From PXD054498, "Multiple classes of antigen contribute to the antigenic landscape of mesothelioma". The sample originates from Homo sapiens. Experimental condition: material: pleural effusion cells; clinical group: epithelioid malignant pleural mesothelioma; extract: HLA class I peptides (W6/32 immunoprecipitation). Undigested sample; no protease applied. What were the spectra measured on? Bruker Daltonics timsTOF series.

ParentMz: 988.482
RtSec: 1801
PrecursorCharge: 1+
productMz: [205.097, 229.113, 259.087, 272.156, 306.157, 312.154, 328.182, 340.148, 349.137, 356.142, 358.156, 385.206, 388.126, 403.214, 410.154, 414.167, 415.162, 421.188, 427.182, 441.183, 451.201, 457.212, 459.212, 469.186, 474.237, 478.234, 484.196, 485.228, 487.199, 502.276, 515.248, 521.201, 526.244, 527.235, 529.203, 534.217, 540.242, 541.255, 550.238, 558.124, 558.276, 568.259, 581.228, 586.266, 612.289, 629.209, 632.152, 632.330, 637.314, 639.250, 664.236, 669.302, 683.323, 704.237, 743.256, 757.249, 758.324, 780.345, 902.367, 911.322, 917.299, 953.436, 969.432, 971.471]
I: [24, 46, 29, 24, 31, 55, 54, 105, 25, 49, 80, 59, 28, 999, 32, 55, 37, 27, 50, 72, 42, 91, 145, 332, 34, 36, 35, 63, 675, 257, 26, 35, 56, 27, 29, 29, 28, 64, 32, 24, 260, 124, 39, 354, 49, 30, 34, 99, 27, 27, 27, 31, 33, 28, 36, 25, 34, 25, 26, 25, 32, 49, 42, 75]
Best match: EEVEVPSSL - 99%
Formula: C42H69N9O18
Monoisotopic mass: 987.4761 Da
Matched intensity: 62%
Backbone bonds with an ion: 5 of 8
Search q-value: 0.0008
From protein: General transcription factor 3C polypeptide 1 (GTF3C1, Q12789)
Protein's organism: Homo sapiens
Observed mass: 987.475 Da
Residues whose order the peaks leave open: S7-L9
Peak identities:
229.113  internal EV
259.087  b2
306.157  y3
328.182  internal VEV
358.156  b3
385.206  y4-H2O
403.214  y4
469.186  b4-H2O
487.199  b4
502.276  y5
558.276  a5
568.259  b5-H2O
586.266  b5
683.323  b6
971.471  prec-NH3